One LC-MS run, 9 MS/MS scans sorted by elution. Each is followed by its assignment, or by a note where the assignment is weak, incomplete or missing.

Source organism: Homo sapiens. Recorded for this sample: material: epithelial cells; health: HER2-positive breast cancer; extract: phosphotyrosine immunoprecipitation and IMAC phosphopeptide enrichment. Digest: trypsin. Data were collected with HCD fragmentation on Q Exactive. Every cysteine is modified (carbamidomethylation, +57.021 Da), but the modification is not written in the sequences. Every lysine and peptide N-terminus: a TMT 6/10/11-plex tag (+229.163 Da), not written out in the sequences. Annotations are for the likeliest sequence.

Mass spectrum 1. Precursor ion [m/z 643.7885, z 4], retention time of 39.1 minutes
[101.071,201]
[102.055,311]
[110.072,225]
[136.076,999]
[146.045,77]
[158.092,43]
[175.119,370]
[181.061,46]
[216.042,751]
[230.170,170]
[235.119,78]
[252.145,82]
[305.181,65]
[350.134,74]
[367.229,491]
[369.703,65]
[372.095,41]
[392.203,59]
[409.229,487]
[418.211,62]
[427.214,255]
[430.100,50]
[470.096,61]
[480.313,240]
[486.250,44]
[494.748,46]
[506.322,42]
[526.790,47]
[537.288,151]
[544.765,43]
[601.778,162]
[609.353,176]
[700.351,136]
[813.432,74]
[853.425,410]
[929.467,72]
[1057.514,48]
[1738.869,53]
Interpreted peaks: immonium Y (136.076), immonium Y(ph) (216.042), b1 (367.229), y3 (409.229), b5 (853.425), y1 (175.119), immonium E (102.055), b5²⁺ (427.214), b2 (480.313), immonium H (110.072), immonium Q (101.071), b3 (609.353), tag ion (230.170), b8²⁺ (601.778), y4 (537.288), y5 (700.351), int(PH) (235.119), int(DYA) (350.134), y6 (813.432), b4²⁺ (369.703), b3²⁺ (305.181), b5-H2O²⁺ (418.211), y3-NH3 (392.203), int(DAY[Phospho]) (430.100), y1-NH3 (158.092), int(Y[Phospho]Q) (372.095)
Sequences that fit:
- HLEEDYADAY[Phospho]QDLYQPHR - 0.98
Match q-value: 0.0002; Taxon: Homo sapiens; Residues whose order the peaks leave open: Y6-D8, A9-D12, P16-H17

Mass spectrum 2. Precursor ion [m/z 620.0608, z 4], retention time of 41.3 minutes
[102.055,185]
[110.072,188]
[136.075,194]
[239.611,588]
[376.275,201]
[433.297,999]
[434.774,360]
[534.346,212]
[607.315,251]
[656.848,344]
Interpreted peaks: y2 (433.297), b4²⁺ (434.774), y3 (534.346), y1 (376.275), immonium Y (136.075), immonium H (110.072), immonium E (102.055)
Sequences that fit:
- SKGHY[Phospho]EVTGSDDETGK - 0.60
- SKGHYEVTGS[Phospho]DDETGK - 0.15
- SKGHYEVT[Phospho]GSDDETGK - 0.15
Taxon: Homo sapiens

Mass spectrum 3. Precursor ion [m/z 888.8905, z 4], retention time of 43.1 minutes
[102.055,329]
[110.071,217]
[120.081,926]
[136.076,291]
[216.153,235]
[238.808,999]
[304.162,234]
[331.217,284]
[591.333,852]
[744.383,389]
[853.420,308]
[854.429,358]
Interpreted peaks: immonium F (120.081), b3 (591.333), y6 (744.383), immonium E (102.055), b5 (853.420), immonium Y (136.076), b1 (331.217), y2 (304.162), immonium H (110.071)
Sequences that fit:
- TPYFDAGASCTEQEM[Oxidation]PRY[Phospho]HELPTLEER - 0.50
- TPYFDAGAS[Phospho]CTEQEM[Oxidation]PRYHELPTLEER - 0.05

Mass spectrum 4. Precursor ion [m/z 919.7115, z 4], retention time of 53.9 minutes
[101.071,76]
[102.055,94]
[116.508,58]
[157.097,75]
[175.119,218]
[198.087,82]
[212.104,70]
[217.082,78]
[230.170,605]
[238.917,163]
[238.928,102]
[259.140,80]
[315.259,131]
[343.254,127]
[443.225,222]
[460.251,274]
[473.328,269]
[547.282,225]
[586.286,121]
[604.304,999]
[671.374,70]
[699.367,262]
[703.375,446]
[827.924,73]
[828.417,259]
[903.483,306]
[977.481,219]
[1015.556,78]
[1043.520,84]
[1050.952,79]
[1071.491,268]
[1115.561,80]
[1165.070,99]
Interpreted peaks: y6 (604.304), tag ion (230.170), y7 (703.375), y9 (903.483), y4 (460.251), b6 (1071.491), b3 (699.367), b4 (828.417), y5 (547.282), y4-NH3 (443.225), b12-H2O²⁺ (977.481), y1 (175.119), a1 (315.259), b1 (343.254), b2 (586.286), immonium E (102.055), y11-NH3 (1115.561), y2-NH3 (259.140), int(SE) (217.082), immonium Q (101.071), int(VG) (157.097), b9²⁺ (827.924), int(NP) (212.104), a3 (671.374)
Sequences that fit:
- IY[Phospho]LEENPEKSETIQDTDTQSLVGSPSTR - 0.90
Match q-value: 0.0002; Taxon: Homo sapiens; Residues whose order the peaks leave open: E5-N6, P7-K9, S10-Q19, S20-L21, P25-T27

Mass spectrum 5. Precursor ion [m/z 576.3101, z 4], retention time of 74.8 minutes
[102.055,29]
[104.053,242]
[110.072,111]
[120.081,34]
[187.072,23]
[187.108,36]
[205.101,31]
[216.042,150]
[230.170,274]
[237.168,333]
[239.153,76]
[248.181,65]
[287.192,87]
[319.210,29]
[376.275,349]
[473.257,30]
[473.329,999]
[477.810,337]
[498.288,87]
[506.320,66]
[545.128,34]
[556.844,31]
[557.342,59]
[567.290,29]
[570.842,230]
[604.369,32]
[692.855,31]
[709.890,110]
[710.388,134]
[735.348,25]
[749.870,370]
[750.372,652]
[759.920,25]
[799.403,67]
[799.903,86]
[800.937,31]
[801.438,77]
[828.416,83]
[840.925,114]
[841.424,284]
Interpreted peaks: y2 (473.329), b9²⁺ 13C (750.372), b9²⁺ (749.870), y1 (376.275), b5²⁺ (477.810), y2²⁺ (237.168), tag ion (230.170), immonium M (104.053), b7²⁺ (570.842), immonium Y(ph) (216.042), b11-H2O²⁺ (840.925), b1 (287.192), b3 (498.288), b10²⁺ 13C (799.903), b10²⁺ (799.403), b6²⁺ (506.320), int(GEY[Phospho]D) (545.128), y3 (604.369), immonium E (102.055), int(GE) (187.072)
Sequences that fit:
- GPNVKGEY[Phospho]DVTMPK - 0.95
- GPNVKGEYDVT[Phospho]MPK - 0.05
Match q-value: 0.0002; Taxon: Homo sapiens; Residues whose order the peaks leave open: P2-N3, V4-K5, Y8-D9

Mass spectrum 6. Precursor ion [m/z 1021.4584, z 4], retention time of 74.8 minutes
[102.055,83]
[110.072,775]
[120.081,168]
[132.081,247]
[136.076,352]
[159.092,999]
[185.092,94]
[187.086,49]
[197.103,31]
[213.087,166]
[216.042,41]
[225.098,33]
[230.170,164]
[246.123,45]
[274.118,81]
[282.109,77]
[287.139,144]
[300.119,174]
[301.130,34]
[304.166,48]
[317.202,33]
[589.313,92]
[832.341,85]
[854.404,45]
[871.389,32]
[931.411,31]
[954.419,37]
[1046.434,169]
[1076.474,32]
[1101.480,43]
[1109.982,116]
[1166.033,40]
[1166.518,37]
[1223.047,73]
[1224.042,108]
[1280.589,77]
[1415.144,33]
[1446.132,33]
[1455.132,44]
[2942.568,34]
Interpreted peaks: immonium W (159.092), immonium H (110.072), immonium Y (136.076), int(SPD) (300.119), b7 (1046.434), immonium F (120.081), int(PD) (213.087), tag ion (230.170), int(SP) (185.092), b4 (589.313), b5 (832.341), immonium E (102.055), int(SW) (274.118), int(SPD-H2O) (282.109), b19²⁺ (1223.047), y2 (304.166), int(SW-CO) (246.123), immonium Y(ph) (216.042), b18²⁺ (1166.033), int(HY) (301.130), b1 (317.202), int(SH) (225.098), b13²⁺ (871.389), int(SH-CO) (197.103), b6 (931.411)
Sequences that fit:
- STGNY[Phospho]VDFYSAARPYSELNYETSHYPASPDSWV - 0.90
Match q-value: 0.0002; Taxon: Homo sapiens; Residues whose order the peaks leave open: T2-N4, F8-R13, P14-L18, Y20-S31, W32-V33

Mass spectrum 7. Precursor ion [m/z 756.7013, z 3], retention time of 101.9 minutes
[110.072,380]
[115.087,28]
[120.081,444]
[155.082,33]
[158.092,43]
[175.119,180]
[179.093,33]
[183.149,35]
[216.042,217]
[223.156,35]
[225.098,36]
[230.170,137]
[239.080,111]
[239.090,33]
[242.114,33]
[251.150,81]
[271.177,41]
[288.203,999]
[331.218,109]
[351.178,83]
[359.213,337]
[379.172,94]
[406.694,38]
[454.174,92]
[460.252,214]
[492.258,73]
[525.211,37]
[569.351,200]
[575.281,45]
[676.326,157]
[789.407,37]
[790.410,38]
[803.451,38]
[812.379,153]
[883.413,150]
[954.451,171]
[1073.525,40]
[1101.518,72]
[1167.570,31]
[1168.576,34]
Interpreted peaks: y2 (288.203), immonium H (110.072), b1 (359.213), immonium Y(ph) (216.042), y1 (175.119), y6 (676.326), tag ion (230.170), a1 (331.218), y1-NH3 (158.092), y2-NH3 (271.177)
Sequences that fit:
- ETHPDSLRAIY[Phospho]GTDDLR - 0.60
- ETHPDS[Phospho]LRAIYGTDDLR - 0.15
- ET[Phospho]HPDSLRAIYGTDDLR - 0.10
Taxon: Homo sapiens
Probable second peptide in the scan: EPLY[Phospho]AAFPGSHLTNGDLR/3 at m/z 756.37, with y4 (460.252), b3 (569.351), b4 (812.379), b5 (883.413), b6 (954.451), b7 (1101.518)

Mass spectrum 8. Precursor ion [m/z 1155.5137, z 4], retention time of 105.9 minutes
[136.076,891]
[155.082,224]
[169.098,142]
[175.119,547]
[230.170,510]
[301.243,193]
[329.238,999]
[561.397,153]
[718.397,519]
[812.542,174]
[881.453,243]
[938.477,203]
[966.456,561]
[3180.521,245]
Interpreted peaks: b1 (329.238), immonium Y (136.076), y17²⁺ (966.456), y1 (175.119), b4 (718.397), tag ion (230.170), b5 (881.453), int(GP) (155.082), b6 (938.477), a1 (301.243), int(PA) (169.098)
Sequences that fit:
- VPEYYGPY[Phospho]SSQYPDDYQYYPPGVRPESICSMPAYDR - 0.15
- VPEYYGPYSSQYPDDY[Phospho]QYYPPGVRPESICSMPAYDR - 0.10
- VPEYYGPYSSQY[Phospho]PDDYQYYPPGVRPESICSMPAYDR - 0.10
- VPEYYGPYSSQYPDDYQYY[Phospho]PPGVRPESICSMPAYDR - 0.10

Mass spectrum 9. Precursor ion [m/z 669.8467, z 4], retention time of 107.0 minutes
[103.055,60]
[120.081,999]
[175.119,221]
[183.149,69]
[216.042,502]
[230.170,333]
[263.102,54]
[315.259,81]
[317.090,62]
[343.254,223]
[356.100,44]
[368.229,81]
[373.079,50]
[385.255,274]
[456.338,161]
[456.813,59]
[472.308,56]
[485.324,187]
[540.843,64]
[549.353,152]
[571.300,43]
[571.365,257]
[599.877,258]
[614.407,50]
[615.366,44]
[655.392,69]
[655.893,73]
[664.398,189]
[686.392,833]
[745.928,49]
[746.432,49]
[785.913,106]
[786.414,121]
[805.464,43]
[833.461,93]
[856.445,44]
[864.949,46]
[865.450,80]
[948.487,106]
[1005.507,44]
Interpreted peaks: immonium F (120.081), b4 (686.392), immonium Y(ph) (216.042), tag ion (230.170), y3 (385.255), y9²⁺ (599.877), b3 (571.365), b1 (343.254), y1 (175.119), y10²⁺ (664.398), y7²⁺ (485.324), b2 (456.338), y8²⁺ (549.353), y11²⁺ 13C (786.414), y11²⁺ (785.913), b6 (948.487), b5 (833.461), a1 (315.259), y3-NH3 (368.229), y13²⁺ 13C (865.450), y10-H2O²⁺ 13C (655.893), y10-H2O²⁺ (655.392), y8-NH3²⁺ (540.843), y6²⁺ (456.813), int(GGK) (472.308), int(DF) (263.102), int(Y[Phospho]E) (373.079), y13²⁺ (864.949), b7 (1005.507), a5 (805.464)
Sequences that fit:
- LLDDFDGTY[Phospho]ETQGGKIPIR - 0.90
- LLDDFDGT[Phospho]YETQGGKIPIR - 0.10
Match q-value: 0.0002; Taxon: Homo sapiens; Residues whose order the peaks leave open: G14-I16, P17-I18